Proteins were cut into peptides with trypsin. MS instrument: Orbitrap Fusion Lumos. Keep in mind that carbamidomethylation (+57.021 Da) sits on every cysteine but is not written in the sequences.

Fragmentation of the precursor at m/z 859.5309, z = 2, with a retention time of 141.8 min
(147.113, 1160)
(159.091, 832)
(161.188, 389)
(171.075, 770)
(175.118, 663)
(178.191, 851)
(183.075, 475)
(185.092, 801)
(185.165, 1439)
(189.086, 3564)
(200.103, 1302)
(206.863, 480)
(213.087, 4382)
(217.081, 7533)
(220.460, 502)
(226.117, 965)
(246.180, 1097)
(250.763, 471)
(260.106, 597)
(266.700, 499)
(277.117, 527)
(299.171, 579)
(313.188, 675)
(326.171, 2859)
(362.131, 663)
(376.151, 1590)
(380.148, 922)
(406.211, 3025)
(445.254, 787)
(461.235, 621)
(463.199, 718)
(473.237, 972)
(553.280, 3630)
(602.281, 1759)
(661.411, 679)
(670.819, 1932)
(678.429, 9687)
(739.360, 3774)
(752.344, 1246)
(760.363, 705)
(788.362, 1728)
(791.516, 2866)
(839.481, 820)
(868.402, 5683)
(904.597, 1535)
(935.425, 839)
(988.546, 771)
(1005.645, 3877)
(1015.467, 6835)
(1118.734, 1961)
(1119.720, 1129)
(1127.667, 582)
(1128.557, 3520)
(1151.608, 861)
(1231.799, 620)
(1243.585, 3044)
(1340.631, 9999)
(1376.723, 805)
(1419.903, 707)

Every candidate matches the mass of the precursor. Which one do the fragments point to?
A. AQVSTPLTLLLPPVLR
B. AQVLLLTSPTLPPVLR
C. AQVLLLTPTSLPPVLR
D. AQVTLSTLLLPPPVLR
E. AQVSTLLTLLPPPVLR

AQVSTLLTLLPPPVLR, listed as E. Tally of matched b and y ions: 5 for A, 4 for B, 4 for C, 8 for D and 10 for E.

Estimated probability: 0.99
Fragment assignments: 175.12 y1 +R, 678.43 y6, 791.52 y7 +L, 904.60 y8 +L, 1005.65 y9 +T, 1118.73 y10 +L, 1231.80 y11 +L, 1419.90 y13 +ST, 200.10 b2 +AQ, 299.17 b3 +V, 661.41 y6-NH3, 183.08 b2-NH3
Apparently also in the isolation window: SEYPDLFEWFCVK/2 at m/z 860.39, with 147.11 y1, 217.08 b2, 246.18 y2, 380.15 b3, 406.21 y3, 553.28 y4, 739.36 y5, 868.40 y6, 1015.47 y7, 1128.56 y8, 1243.59 y9, 1340.63 y10